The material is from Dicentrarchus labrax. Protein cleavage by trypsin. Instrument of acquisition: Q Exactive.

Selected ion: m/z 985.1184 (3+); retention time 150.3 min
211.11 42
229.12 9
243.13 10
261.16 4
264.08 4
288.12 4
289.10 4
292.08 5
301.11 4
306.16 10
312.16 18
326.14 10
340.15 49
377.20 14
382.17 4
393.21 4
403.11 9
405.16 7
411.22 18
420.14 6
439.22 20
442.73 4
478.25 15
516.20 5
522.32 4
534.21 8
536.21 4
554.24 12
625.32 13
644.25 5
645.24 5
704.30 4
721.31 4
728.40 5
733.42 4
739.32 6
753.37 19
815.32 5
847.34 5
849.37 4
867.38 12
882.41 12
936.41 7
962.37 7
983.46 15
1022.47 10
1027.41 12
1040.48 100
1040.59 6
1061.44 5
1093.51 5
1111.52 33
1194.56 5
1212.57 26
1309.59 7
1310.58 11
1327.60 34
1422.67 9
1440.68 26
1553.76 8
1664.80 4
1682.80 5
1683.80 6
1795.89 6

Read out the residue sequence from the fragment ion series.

The uncharged mass of the precursor at m/z 985.1184 (3+) is 2952.333 Da.

The y ladder begins at 19.018 (water plus a proton) and is read from the C-terminus:
y2 306.16: +287.14 = a gap, perhaps M + R, or T + W
y3 377.20: +71.04 = A
y4 478.25: +101.05 = T
y5 625.32: +147.07 = F
y6 753.37: +128.05 = Q
y7 882.41: +129.04 = E
y8 983.46: +101.05 = T
y9 1040.48: +57.02 = G
y10 1111.52: +71.04 = A
y11 1212.57: +101.05 = T
y12 1327.60: +115.03 = D
y13 1440.68: +113.08 = L/I
y14 1553.76: +113.08 = L/I
y15 1682.80: +129.04 = E
y16 1795.89: +113.09 = L/I
End of the y ladder to MH+: 1157.45 = unidentified residues

The b series is read from the N-terminus and starts from a proton (1.007):
b? 211.11: +210.10 = unidentified residues
b? 340.15: +129.04 = E
b? 439.22: +99.07 = V
b? 554.24: +115.02 = D
b? 739.32: +185.08 = a gap, perhaps A + N, or G + Q
b? 867.38: +128.06 = Q
b? 1027.41: +160.03 = C(+57.02)

The complement of y 1795.89 lies 131.05 from b 1027.41: M

Result: {210.10}EVD{185.08}QC[Carbamidomethyl]MLELLDTAGTEQFTA{287.14}, incomplete where a mass is shown. Read L as L or I.

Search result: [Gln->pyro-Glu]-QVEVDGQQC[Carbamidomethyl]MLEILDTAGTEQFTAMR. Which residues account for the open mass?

The gap of 210.10 is [Gln->pyro-Glu]-QV, calculated 210.100.
The gap of 185.08 is GQ, calculated 185.080.
The gap of 287.14 is MR, calculated 287.142.
Total: 2952.330 Da calculated, 2952.333 Da from the precursor.

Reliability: 99%
Identified fragments: 306.16 -> y2, 377.20 -> y3, 478.25 -> y4, 625.32 -> y5, 753.37 -> y6, 882.41 -> y7, 983.46 -> y8, 1040.48 -> y9, 1111.52 -> y10, 1212.57 -> y11, 1327.60 -> y12, 1440.68 -> y13, 1553.76 -> y14, 1682.80 -> y15, 1795.89 -> y16, 211.11 -> b2, 340.15 -> b3, 439.22 -> b4, 554.24 -> b5, 739.32 -> b7, 867.38 -> b8, 1027.41 -> b9, 1022.47 -> y9-H2O, 1093.51 -> y10-H2O, 1194.56 -> y11-H2O, 1309.59 -> y12-H2O, 1422.67 -> y13-H2O, 1664.80 -> y15-H2O, 721.31 -> b7-H2O, 849.37 -> b8-H2O, 312.16 -> a3, 411.22 -> a4, 229.12 -> VE internal, 243.13 -> LE internal, 264.08 -> C[Carbamidomethyl]M-CO internal, 288.12 -> DTA internal, 289.10 -> QC[Carbamidomethyl] internal, 292.08 -> C[Carbamidomethyl]M internal, 301.11 -> DGQ internal, 405.16 -> C[Carbamidomethyl]ML internal, 420.14 -> QC[Carbamidomethyl]M internal, 534.21 -> C[Carbamidomethyl]MLE internal, 1310.58 -> y12-H2O iso1, 1683.80 -> y15 iso1